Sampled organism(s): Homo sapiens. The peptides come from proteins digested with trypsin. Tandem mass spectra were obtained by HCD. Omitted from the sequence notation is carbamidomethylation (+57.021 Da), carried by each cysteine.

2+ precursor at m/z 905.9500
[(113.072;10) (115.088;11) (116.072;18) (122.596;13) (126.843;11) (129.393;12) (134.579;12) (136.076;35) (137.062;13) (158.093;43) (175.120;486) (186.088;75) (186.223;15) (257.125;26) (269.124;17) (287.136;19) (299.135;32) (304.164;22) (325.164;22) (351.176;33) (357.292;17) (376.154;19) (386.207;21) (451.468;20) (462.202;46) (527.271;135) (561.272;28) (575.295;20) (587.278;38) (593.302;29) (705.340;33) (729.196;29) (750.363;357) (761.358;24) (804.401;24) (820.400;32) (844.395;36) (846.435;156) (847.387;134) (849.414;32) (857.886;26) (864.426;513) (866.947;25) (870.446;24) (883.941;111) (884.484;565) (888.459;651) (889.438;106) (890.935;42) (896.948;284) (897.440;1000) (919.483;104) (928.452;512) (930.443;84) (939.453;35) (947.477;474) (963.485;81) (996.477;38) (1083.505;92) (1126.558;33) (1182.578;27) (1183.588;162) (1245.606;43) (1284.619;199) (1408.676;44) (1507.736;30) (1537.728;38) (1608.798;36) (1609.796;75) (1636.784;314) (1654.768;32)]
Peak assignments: 175.120 (y1 +R); 304.164 (y2 +E); 864.426 (y7); 963.485 (y8 +V); 1126.558 (y9 +Y); 1183.588 (y10 +G); 1284.619 (y11 +T); 186.088 (b2 +NA); 257.125 (b3 +A); 527.271 (b5 +NR); 947.477 (b9); 1245.606 (b12 +PSN); 1408.676 (b13 +Y); 1507.736 (b14 +V); 1636.784 (b15 +E); 287.136 (y2-NH3); 386.207 (y3-NH3); 847.387 (y7-NH3); 1537.728 (y13-NH3); 1608.798 (y14-NH3); 804.401 (y14-H2O++); 930.443 (b9-NH3); 158.093 (a2); 919.483 (a9); 896.948 (p-H2O++); 897.440 (p-NH3++); 299.135 (PSN internal); 462.202 (PSNY internal); 561.272 (PSNYV internal); 136.076 (Y immonium)
Proposed sequence: NAANRTGYVPSNYVER
Match probability: 99%
Lower-ranked matches: none close
Calculated mass: 1809.8758 Da
Matched intensity: 57%
Bond coverage: 11 of 15
Source protein: Cytoplasmic protein NCK2 (NCK2, O43639)
Species: Homo sapiens
Precursor neutral mass: 1809.885 Da